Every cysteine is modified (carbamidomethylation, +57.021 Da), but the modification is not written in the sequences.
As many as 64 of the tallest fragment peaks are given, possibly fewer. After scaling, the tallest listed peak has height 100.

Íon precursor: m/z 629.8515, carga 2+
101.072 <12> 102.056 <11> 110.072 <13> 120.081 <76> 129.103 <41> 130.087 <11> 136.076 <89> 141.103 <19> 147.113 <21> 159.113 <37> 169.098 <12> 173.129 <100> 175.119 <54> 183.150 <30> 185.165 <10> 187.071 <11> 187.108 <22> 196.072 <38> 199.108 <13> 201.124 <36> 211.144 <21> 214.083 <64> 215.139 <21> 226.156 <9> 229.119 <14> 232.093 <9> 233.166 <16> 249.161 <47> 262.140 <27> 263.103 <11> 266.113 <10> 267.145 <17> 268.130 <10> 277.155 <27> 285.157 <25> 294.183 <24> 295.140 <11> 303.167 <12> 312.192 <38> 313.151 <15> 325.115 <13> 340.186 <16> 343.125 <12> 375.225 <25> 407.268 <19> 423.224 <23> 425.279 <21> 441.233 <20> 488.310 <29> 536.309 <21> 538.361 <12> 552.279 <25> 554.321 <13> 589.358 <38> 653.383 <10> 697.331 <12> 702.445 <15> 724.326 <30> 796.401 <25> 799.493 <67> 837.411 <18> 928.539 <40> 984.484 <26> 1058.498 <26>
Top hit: unknown

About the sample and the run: The sample was taken from Neurospora crassa. The sample: strain: FGSC 2489; genotype: wild type; medium: Vogel's salts, pre-grown on 2% sucrose; treatment: cellobiose; dose: 0.5%; time: 2 minute. The sample was digested using trypsin. Acquired on Q Exactive.